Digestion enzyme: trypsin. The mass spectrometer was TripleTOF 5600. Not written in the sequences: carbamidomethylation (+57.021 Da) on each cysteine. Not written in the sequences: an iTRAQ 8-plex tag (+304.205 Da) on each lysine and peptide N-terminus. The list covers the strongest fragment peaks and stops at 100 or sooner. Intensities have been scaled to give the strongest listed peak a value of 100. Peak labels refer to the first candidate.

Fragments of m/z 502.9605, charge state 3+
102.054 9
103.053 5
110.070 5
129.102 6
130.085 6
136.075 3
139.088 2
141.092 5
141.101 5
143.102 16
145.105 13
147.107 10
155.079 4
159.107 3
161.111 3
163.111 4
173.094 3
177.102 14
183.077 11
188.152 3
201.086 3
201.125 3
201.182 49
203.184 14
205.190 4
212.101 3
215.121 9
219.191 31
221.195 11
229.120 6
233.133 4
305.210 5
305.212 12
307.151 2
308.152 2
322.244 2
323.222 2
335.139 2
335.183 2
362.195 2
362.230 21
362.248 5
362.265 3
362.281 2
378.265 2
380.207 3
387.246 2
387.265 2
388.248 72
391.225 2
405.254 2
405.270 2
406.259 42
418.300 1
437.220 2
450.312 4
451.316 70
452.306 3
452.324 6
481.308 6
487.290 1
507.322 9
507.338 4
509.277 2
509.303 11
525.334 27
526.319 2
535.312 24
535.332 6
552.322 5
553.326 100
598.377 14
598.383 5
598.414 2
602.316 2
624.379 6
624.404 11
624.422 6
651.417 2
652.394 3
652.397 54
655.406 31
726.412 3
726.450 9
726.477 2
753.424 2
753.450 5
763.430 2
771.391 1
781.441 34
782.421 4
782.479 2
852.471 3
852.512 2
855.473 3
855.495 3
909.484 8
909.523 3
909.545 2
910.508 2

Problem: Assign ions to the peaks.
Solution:
y(1) +K: 451.316
y(2) +F: 598.383
y(3) +G: 655.406
y(4) +A: 726.450
y(5) +E: 855.495
b(1) +T: 406.259
b(2) +F: 553.326
b(3) +V: 652.397
b(4) +E: 781.441
b(5) +A: 852.471
b(6) +G: 909.484
b(2)-H2O: 535.312
b(4)-H2O: 763.430
a(1): 378.265
a(2): 525.334
a(3): 624.404
internal EA-H2O: 183.077
internal EA: 201.086
internal VE: 229.120
imm. E: 102.054
intact tag: 305.212

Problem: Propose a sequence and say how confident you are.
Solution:
  TFVEAGFK (99%)

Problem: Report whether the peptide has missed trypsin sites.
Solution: There are none.

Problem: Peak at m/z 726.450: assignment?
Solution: The signal at m/z 726.450 is annotated y(4): the last 4 residues (AGFK), charge 1+.

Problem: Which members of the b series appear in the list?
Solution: b1, b2, b3, b4, b5 and b6.

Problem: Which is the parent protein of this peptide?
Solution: Carbamoyl phosphate synthase arginine-specific large chain, chloroplastic (Ahy_A07g036603, A0A445CGJ6), residues 988 to 995; the same sequence is also encoded elsewhere (other genes: 5).